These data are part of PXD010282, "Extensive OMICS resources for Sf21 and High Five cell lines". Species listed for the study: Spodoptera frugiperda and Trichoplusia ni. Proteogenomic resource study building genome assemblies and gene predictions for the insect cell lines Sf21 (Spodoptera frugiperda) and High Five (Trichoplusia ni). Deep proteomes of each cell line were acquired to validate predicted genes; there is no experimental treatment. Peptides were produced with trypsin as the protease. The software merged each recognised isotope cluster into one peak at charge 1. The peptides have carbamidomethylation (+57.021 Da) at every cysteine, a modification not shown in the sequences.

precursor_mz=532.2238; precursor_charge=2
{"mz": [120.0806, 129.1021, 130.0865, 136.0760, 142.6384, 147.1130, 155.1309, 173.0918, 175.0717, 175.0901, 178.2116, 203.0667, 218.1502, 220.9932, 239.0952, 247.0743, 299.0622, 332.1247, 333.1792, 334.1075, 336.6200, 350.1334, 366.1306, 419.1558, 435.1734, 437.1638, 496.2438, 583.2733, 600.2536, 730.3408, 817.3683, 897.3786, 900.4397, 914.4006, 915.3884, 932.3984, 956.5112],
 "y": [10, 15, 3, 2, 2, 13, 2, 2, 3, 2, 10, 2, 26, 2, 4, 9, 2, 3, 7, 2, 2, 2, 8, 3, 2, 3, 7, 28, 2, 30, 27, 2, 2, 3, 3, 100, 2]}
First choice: MN[Deamidated]SFSYDAK (high)
Modified residues: deamidation on N2 | Formula: C46H66N10O17S | Error: +0.2 ppm | Backbone bonds with an ion: 8 of 8 | Precursor neutral mass: 1062.433 Da
Labelled peaks:
  932.3984 y8
  730.3408 y6
  583.2733 y5
  817.3683 y7
  218.1502 y2
  129.1021 y1-H2O
  147.1130 y1
  120.0806 imm. F
  247.0743 b2
  366.1306 int. SYD
  333.1792 y3
  496.2438 y4
  914.4006 y8-H2O
  130.0865 y1-NH3
  332.1247 int. N[Deamidated]SF-H2O
  175.0717 int. N[Deamidated]S-CO
  437.1638 int. N[Deamidated]SFS
  350.1334 int. N[Deamidated]SF
  203.0667 int. N[Deamidated]S
  334.1075 b3
  136.0760 imm. Y